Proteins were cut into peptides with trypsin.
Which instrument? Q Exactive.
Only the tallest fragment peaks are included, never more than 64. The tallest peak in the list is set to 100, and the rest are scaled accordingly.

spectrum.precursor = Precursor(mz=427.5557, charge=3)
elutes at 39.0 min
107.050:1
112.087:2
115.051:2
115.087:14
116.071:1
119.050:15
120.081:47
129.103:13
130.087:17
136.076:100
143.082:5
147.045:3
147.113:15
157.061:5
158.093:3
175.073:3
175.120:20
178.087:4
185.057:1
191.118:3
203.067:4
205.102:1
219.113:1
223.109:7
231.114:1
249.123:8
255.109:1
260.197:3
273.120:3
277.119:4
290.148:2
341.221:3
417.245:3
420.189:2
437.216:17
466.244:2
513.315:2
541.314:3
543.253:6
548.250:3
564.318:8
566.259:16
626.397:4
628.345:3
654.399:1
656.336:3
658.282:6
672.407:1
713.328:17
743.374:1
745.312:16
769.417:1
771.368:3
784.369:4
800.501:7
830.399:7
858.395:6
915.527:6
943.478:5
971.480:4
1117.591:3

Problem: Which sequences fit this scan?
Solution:
#1 YSDDGVRDILK (high, 98%)

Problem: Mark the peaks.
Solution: Imm-R-17 (112.087); y(1)-18 (129.103); y(1)-17 (130.087); Imm-Y (136.076); y(1) (147.113); a(2) (223.109); y(2) (260.197); y(5)-18 (626.397); y(7) (800.501); y(8) (915.527); y(10) (1117.591)
Further peaks fit a co-eluting peptide: AAFEFDR/2 at m/z 428.21, with b(2) (143.082); y(1) (175.120); b(3) (290.148); y(3) (437.216); b(5) (566.259); y(5) (713.328); y(6) (784.369)